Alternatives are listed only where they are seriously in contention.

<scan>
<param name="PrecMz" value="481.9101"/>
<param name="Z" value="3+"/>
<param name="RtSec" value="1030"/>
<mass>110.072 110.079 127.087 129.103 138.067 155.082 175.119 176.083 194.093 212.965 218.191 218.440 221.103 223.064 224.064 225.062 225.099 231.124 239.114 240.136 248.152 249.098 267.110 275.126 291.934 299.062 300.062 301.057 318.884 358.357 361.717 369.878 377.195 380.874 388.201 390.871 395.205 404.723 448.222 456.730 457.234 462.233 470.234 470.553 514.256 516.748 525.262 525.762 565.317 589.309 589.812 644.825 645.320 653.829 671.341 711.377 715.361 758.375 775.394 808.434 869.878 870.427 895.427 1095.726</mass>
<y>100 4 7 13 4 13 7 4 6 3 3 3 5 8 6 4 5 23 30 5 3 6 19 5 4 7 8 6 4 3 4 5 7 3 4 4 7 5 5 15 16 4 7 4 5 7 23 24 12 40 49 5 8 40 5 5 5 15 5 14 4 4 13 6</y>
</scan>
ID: HEKHHSHRGYR
Probability correct: 99%
Matched intensity: 67%
Backbone bonds with an ion: 7 of 10
Protein match: Histatin-3 (HTN3, P15516)
Position in protein: 34-44
Taxon: Homo sapiens
Observed mass: 1442.708 Da
Order not fixed by the main ion series: S6-R8, G9-Y10
Labelled peaks:
110.072 imm(H)
589.812 y9(2+) M+1
589.309 y9(2+)
653.829 y10(2+)
239.114 a2
525.762 b8(2+) M+1
525.262 b8(2+)
267.110 b2
457.234 y7(2+) M+1
758.375 y6-NH3
456.730 y7(2+)
895.427 y7-NH3
645.320 y10-NH3(2+)
175.119 y1
516.748 b8-NH3(2+)
395.205 b3
377.195 b3-H2O
249.098 b2-H2O
514.256 b4-H2O
644.825 y10-H2O(2+)
225.099 internal HS
671.341 y5-NH3
448.222 y7-NH3(2+)
775.394 y6
275.126 internal HH
388.201 y6(2+)

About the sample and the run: The sample was prepared from Homo sapiens. Sample details: material: artery (non-atherosclerotic bypass graft artery); method: iTRAQ labelling, LC-MS/MS, Q Exactive. The technique used to fragment the peptides was HCD.